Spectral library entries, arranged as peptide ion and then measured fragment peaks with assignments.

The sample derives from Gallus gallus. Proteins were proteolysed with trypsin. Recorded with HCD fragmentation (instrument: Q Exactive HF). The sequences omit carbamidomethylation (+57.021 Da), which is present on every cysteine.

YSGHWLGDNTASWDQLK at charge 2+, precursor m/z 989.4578
{129.102, 36}[y1-18]  {130.066, 11}  {130.086, 22}[y1-17]  {136.076, 20}[immonium Y]
{147.113, 40}[y1]  {159.092, 38}[immonium W]  {167.093, 34}[internal-GH-28]  {175.119, 17}
{195.088, 25}[internal-GH]  {203.085, 13}  {228.112, 13}  {242.150, 13}[internal-QL]
{244.093, 14}[internal-DQ]  {256.108, 11}[internal-SW-18]  {260.197, 31}[y2]  {274.119, 12}[internal-SW]
{282.120, 18}[internal-SGH]  {324.145, 14}[internal-HW]  {332.128, 25}  {370.243, 14}[y3-18]
{371.231, 27}[y3-17]  {381.167, 16}[internal-GHW]  {388.256, 25}[y3]  {389.141, 10}
{399.178, 11}  {417.188, 92}[a4]  {445.184, 86}[b4]  {468.198, 15}[internal-SGHW]
{499.300, 33}  {503.286, 36}[y4]  {581.283, 12}  {585.350, 30}
{586.340, 11}  {602.297, 10}  {603.269, 75}[a5]  {631.263, 79}[b5]
{689.365, 28}[y5]  {712.412, 38}  {713.436, 10}  {716.353, 23}[a6]
{744.347, 61}[b6]  {776.395, 44}[y6]  {801.368, 11}[b7]  {827.438, 31}
{847.440, 20}[y7]  {916.399, 18}[b8]  {926.508, 28}  {948.482, 13}[y8]
{1052.516, 10}  {1062.525, 29}[y9]  {1063.557, 52}  {1070.519, 12}
{1134.602, 39}  {1177.553, 14}[y10]  {1202.525, 17}[b11]  {1234.571, 100}[y11]
{1247.684, 21}  {1271.545, 12}[b12-18]  {1289.555, 14}[b12]  {1347.655, 74}[y12]
{1375.738, 13}  {1479.737, 11}  {1533.752, 57}  {1590.659, 13}[b14]
Confidence: firm, 99%